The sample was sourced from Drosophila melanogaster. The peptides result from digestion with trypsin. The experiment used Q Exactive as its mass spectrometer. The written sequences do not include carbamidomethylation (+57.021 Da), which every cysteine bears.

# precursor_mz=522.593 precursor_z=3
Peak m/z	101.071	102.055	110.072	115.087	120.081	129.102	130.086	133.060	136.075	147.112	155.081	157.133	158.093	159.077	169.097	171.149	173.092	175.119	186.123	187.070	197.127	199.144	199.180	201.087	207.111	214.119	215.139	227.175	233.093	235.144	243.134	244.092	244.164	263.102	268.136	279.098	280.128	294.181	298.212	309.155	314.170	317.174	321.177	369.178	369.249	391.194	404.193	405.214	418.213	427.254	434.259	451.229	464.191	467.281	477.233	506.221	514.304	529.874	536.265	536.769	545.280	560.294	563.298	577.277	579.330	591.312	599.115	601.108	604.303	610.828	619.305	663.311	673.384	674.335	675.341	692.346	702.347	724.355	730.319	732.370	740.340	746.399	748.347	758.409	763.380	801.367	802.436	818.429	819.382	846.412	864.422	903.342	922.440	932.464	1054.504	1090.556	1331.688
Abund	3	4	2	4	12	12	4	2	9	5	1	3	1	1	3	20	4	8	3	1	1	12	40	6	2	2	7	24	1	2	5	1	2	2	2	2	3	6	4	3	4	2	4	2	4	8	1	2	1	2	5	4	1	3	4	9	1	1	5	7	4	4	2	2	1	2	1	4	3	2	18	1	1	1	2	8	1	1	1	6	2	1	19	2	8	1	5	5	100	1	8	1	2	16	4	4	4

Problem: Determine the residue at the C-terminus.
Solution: Residue: lysine (K).

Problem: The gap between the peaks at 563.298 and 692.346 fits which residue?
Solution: For a gap of 129.048, the match is glutamate (E), with residue mass 129.043.

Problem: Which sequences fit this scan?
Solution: VVYDPQTAEELSSK
ID confidence: very high, 99%

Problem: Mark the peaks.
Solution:
y(1): 147.112
y(3): 321.177
y(4): 434.259
y(5): 563.298
y(6): 692.346
y(7): 763.380
y(8): 864.422
y(10)^2: 545.280
b(2): 199.144
b(4): 477.233
b(6): 702.347
y(1)-18: 129.102
y(1)-17: 130.086
y(6)-18: 674.335
y(8)-18: 846.412
y(10)-18^2: 536.265
y(10)-17^2: 536.769
a(2): 171.149
immonium Q: 101.071
immonium E: 102.055
immonium Y: 136.075

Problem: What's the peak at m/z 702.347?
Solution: The ion b(6) gives the peak at m/z 702.347; it corresponds to the first 6 residues (VVYDPQ), charge 1+.